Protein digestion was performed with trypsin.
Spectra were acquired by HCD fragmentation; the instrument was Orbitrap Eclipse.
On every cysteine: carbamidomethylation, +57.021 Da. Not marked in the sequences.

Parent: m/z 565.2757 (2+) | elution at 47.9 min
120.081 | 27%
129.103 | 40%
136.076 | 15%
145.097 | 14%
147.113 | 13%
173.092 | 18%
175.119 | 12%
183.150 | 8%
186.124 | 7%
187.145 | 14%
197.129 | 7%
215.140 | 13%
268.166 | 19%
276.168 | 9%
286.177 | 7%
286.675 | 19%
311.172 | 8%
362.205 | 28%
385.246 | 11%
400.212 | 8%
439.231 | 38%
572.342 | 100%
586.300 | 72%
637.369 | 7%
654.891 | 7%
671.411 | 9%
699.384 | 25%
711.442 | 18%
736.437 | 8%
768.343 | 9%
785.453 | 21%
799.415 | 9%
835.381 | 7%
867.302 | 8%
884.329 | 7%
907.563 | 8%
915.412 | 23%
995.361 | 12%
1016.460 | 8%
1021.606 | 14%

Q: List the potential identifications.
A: LTFEEEAYK
Confidence: near certain
Alternative assignments: -

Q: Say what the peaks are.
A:
147.113  y1+
768.343  y6+
915.412  y7+
1016.460  y8+
215.140  b2+
362.205  b3+
129.103  y1-H2O+
197.129  b2-H2O+
187.145  a2+
120.081  immonium F
136.076  immonium Y
Likely interfering peptide: ATLVKPTPVNVPISQK, charge 3, m/z 564.68; its peaks: b2+ 173.092, b3+ 286.177, b4+ 385.246, y5+ 572.342, y6+ 671.411, b7+ 711.442, y7+ 785.453, b9+ 907.563, b10+ 1021.606